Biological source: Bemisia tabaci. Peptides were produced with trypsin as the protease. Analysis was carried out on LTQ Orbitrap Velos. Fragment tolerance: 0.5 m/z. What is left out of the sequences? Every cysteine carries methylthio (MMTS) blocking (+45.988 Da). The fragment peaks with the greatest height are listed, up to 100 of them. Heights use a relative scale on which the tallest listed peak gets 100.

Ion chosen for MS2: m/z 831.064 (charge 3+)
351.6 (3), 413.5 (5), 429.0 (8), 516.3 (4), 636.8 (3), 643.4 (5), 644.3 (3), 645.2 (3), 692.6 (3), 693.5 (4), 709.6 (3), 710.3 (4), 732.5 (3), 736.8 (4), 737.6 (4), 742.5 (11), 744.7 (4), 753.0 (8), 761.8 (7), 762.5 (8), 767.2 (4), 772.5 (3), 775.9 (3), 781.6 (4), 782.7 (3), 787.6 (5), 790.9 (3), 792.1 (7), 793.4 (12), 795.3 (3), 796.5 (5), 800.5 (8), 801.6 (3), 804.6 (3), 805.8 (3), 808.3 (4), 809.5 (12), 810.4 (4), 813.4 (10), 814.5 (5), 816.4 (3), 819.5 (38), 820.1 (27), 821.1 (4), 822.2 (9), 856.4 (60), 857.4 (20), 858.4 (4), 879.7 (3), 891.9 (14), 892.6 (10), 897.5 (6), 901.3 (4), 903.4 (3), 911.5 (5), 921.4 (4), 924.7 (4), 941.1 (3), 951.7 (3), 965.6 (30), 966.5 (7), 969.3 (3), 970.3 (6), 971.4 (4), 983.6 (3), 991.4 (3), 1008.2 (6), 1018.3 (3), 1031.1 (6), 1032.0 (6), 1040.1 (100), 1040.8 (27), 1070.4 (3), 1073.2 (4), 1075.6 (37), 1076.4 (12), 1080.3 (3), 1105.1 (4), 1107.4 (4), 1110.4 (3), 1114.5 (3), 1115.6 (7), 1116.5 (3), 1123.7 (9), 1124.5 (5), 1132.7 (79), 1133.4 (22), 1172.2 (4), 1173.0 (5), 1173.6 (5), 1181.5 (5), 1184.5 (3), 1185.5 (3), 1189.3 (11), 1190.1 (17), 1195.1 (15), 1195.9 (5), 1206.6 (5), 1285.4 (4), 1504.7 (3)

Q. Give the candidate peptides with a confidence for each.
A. {"INNACFEAVVVTNTIPQDTHMK": "99%"}

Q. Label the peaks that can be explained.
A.
516.3	y4
856.4	y7
1070.4	y9
1184.5	y10
643.4	y11 2+
742.5	y13 2+
792.1	y14 2+
891.9	y16 2+
965.6	y17 2+
1040.1	y18 2+
1075.6	y19 2+
1132.7	y20 2+
793.4	y21 3+
1206.6	b11
1123.7	y20-H2O 2+
820.1	b7-H2O
809.5	b15-H2O 2+
821.1	b7-H2O 13C
857.4	y7 13C

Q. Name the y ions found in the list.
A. y4, y7, y9, y10, y11, y13, y14, y16, y17, y18, y19, y20 and y21.

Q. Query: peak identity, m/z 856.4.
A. The identity of the m/z 856.4 peak is y7: the last 7 residues (PQDTHMK), charge 1+.